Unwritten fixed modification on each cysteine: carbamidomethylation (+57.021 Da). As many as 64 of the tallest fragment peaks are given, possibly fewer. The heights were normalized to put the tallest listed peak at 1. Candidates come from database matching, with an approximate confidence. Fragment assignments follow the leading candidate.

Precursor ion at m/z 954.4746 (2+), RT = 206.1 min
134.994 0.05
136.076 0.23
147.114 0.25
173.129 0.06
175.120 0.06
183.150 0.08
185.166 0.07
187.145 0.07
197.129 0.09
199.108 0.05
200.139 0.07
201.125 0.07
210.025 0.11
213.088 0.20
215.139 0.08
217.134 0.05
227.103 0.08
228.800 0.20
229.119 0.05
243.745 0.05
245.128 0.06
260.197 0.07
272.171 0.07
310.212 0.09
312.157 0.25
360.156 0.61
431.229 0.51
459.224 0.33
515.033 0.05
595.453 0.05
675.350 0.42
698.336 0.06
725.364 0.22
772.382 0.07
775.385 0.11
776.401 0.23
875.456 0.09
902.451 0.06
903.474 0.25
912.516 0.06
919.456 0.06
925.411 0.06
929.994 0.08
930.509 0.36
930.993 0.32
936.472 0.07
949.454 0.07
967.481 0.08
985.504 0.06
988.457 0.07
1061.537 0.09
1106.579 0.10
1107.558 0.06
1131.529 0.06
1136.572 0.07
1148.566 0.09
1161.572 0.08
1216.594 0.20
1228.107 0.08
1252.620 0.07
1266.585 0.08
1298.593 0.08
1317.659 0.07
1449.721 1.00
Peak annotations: {"y1": 147.114, "y2-H2O": 200.139, "y2-NH3": 201.125, "a2": 217.134, "b2": 245.128, "int(PDV)": 312.157, "b3": 360.156, "a4": 431.229, "b4": 459.224, "y6": 675.350, "y13²⁺": 725.364, "y7": 776.401, "y8": 875.456, "y9": 1061.537, "y10-NH3": 1131.529, "y10": 1148.566, "y13": 1449.721}
Best hit: FPDVPGFSWVTPCISAK
Confidence in the match: very strong, 99%
Modified residues: only the fixed ones | Formula: C90H130N20O24S | Monoisotopic mass: 1906.9288 Da | Precursor error: +3.1 ppm | Intensity explained: 49% | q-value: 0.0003 | Source protein: Arginase-1 (Arg1, Q61176) | Organism: Mus musculus | Measured neutral mass: 1906.935 Da | Order not fixed by the main ion series: F1-P2, P5-F7, P12-A16

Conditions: Species of origin: Mus musculus. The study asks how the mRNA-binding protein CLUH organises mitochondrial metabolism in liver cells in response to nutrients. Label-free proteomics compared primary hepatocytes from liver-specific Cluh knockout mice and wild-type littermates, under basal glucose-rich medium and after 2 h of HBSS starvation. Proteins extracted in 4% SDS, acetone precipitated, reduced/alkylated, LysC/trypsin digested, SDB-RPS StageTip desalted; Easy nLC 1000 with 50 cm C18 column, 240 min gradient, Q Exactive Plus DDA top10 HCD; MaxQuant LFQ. Sample details: material: primary hepatocytes; genotype: liver-specific Cluh knockout. The digest was prepared with trypsin. Ions fragmented via HCD.